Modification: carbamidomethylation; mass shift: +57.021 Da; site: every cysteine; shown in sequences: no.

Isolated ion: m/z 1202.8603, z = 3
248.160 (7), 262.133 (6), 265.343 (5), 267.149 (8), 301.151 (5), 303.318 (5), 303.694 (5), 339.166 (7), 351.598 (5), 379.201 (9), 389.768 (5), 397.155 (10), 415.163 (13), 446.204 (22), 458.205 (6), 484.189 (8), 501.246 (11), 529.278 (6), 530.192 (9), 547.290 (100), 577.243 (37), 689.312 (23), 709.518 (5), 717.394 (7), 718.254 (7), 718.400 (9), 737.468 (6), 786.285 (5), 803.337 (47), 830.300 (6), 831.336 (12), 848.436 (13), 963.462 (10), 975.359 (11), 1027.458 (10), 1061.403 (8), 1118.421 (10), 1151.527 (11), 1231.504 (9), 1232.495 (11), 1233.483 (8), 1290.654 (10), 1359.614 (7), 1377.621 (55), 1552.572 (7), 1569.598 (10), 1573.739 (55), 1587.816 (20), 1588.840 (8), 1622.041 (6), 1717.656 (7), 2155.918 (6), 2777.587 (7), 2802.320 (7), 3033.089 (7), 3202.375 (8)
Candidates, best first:
#1 PGYQMPEPDGCSSYFFGLPVPEGMDMGIPAMTK [very likely, 90%]
Modifications: only the fixed ones; Chemical formula: C160H236N36O49S5; Precursor mass error: -2.6 ppm; Matched intensity: 61%; Bonds covered: 13 of 32; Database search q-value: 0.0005; Source protein: Group XIIB secretory phospholipase A2-like protein (PLA2G12B, A0A023I9C8); Position in protein: 96-128; Measured neutral mass: 3605.559 Da; Order not fixed by the main ion series: P1-Q4, P6-E7, P8-Y14, F15-L18, P19-V20, P21-E22, G23-M24, G27-I28, P29-A30, T32-K33
Assigned peaks:
- 547.290: y_5
- 1377.621: y_13
- 1573.739: y_15
- 803.337: b_7
- 577.243: b_5
- 689.312: y_13^2+
- 446.204: b_4
- 848.436: y_8
- 415.163: int(PEGM)
- 1151.527: y_11
- 963.462: y_9
- 1569.598: b_14
- 379.201: y_3
- 530.192: int(PEGMD)
- 1552.572: b_14-NH3
- 1359.614: y_13-H2O
- 248.160: y_2
- 717.394: y_7
- 529.278: y_5-H2O
- 458.205: int(YFF)

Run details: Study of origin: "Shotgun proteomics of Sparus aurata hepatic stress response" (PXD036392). The sample was sourced from Sparus aurata. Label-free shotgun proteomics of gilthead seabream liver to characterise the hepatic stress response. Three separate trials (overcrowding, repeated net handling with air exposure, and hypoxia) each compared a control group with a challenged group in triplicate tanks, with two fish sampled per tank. Sample details: material: liver; trial: net handling; time: 45 days. The peptides result from digestion with trypsin. Acquired on Q Exactive.